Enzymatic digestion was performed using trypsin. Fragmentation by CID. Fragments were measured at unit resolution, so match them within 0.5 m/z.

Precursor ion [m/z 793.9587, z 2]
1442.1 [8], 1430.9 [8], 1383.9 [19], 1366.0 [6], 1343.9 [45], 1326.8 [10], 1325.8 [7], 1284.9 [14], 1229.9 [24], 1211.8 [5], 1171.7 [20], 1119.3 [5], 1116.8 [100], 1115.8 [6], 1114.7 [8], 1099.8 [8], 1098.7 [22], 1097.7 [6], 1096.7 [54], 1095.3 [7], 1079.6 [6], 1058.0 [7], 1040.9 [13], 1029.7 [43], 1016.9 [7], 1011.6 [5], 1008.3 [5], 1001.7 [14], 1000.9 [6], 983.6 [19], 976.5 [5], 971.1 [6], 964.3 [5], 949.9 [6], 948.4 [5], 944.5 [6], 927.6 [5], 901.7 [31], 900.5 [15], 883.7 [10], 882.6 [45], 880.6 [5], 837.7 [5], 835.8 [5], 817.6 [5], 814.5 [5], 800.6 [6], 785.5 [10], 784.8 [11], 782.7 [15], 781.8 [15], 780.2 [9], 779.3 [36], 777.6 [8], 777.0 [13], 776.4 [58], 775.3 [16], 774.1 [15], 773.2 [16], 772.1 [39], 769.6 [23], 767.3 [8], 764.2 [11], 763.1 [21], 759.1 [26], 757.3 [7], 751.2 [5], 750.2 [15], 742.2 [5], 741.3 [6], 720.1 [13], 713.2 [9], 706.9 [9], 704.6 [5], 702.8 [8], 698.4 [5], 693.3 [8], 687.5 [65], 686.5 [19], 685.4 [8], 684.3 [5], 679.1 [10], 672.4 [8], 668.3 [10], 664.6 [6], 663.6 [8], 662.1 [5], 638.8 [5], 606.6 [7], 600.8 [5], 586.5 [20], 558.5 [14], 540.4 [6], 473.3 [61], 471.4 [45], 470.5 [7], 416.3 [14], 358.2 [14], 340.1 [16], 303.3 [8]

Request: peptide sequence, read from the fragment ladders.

Precursor (2+) at m/z 793.9587: neutral mass 1585.903 Da.

The y series is read from the C-terminus and starts from water plus a proton (19.018):
y 303.3: +284.3 = tentatively F + H, or H + M(+15.99), or K/Q + R, order unknown
y 416.3: +113.0 = L/I
y 473.3: +57.0 = G
y 586.5: +113.2 = L/I
y 687.5: +101.0 = T
y 800.6: +113.1 = L/I
y 901.7: +101.1 = T
y 1029.7: +128.0 = K/Q
y 1116.8: +87.1 = S
y 1229.9: +113.1 = L/I
y 1343.9: +114.0 = N
y 1430.9: +87.0 = S
Mass difference, last y ion to MH+: 156.0 = V with the terminal +57.02

b ladder, read from the N-terminal end, beginning with a proton (1.007):
b 358.2: +357.2 = a gap that this step does not resolve
b 471.4: +113.2 = L/I
b 558.5: +87.1 = S
b 686.5: +128.0 = K/Q
b 900.5: +214.0 = tentatively D + V, or L/I + T, order unknown
b 1001.7: +101.2 = T
b 1114.7: +113.0 = L/I
b 1171.7: +57.0 = G
b 1284.9: +113.2 = L/I
b 1383.9: +99.0 = V
(MH+ - H2O) less the final b ion: 185.0 = tentatively A + N, or G + K/Q, order unknown

Combined: [Carbamidomethyl]-VSNLS(K/Q)TLTLGLV[185.0]. These steps give only the mass of each gap. Any L could be I.

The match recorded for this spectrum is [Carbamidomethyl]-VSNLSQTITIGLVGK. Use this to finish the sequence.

Gap 185.0 -> GK (185.116)
Whole peptide: calculated 1585.904 Da, measured 1585.903.

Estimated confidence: 90%
Marked peaks: 303.3 -> y3 +VGK | 416.3 -> y4 +L | 473.3 -> y5 +G | 586.5 -> y6 +I | 687.5 -> y7 +T | 800.6 -> y8 +I | 901.7 -> y9 +T | 1029.7 -> y10 +Q | 1116.8 -> y11 +S | 1229.9 -> y12 +L | 1343.9 -> y13 +N | 1430.9 -> y14 +S | 358.2 -> b3 +[Carbamidomethyl]-VSN | 471.4 -> b4 +L | 558.5 -> b5 +S | 686.5 -> b6 +Q | 900.5 -> b8 +TI | 1001.7 -> b9 +T | 1114.7 -> b10 +I | 1171.7 -> b11 +G | 1284.9 -> b12 +L | 1383.9 -> b13 +V | 1011.6 -> y10-H2O | 1211.8 -> y12-H2O | 1325.8 -> y13-H2O | 540.4 -> b5-H2O | 882.6 -> b8-H2O | 983.6 -> b9-H2O | 1096.7 -> b10-H2O | 1366.0 -> b13-H2O | 883.7 -> b8-H2O iso1 | 1115.8 -> b10 iso1